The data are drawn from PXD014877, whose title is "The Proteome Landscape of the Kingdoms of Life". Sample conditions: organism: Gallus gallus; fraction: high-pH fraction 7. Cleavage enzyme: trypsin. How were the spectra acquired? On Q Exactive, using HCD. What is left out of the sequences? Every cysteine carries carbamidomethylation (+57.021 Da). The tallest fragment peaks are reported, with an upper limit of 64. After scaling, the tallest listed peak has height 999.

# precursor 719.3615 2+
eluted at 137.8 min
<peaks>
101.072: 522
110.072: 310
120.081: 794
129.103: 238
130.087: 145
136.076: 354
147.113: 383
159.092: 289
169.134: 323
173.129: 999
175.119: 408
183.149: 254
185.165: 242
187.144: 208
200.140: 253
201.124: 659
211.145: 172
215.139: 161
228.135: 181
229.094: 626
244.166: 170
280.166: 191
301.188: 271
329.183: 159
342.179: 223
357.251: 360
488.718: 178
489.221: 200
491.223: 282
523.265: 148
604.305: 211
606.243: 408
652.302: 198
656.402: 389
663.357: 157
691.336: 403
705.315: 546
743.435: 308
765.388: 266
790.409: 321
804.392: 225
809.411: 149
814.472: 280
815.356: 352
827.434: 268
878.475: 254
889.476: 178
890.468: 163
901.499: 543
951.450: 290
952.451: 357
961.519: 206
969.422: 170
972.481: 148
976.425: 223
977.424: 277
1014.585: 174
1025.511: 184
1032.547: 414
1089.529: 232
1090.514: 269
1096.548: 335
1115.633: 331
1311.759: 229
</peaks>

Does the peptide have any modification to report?
Yes, it is modified: oxidation on M5.

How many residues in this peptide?
The peptide is 12 residues long.

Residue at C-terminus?
It is arginine (R).

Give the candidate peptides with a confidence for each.
1) NNIAM(+15.99)LLEANYR (prob. 99%)

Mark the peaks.
y(1) at 175.119, y(4) at 523.265, y(5) at 652.302, y(6) at 765.388, y(7) at 878.475, y(8) at 1025.511, y(9) at 1096.548, b(2) at 229.094, b(3) at 342.179, y(8)-CH4SO at 961.519, y(9)-CH4SO at 1032.547, Y immonium at 136.076

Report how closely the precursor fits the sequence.
That is an error of +0.2 ppm, since the calculated m/z is 719.3614.

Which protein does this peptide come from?
ATP synthase subunit b (ATP5PB, A0A8V1A4N7, Gallus gallus), residues 173 to 184.